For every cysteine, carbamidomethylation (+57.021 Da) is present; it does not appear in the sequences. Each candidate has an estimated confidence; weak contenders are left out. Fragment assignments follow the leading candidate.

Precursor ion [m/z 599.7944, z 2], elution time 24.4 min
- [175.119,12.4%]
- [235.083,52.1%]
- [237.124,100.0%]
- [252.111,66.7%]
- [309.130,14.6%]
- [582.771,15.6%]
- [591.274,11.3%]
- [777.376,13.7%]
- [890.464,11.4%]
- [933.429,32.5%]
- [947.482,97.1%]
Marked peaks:
175.119	y1+
777.376	y7+
890.464	y8+
947.482	y9+
252.111	b2+
309.130	b3+
235.083	b2-NH3+
591.274	parent-NH3++
Proposed sequence: NHGLEEGVSTR
Certainty: 0.90
Next best: none found
Modified residues: none
Monoisotopic mass: 1197.5738 Da
Error: +0.4 ppm
Intensity explained: 65%
Bond coverage: 4 of 10
Residues whose order the peaks leave open: N1-H2, E5-T10

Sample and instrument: The sample is from Nitrospira marina Nb-295. Sample conditions: strain: Nb-295; material: cells. Proteins were proteolysed with trypsin. MS instrument: Q Exactive.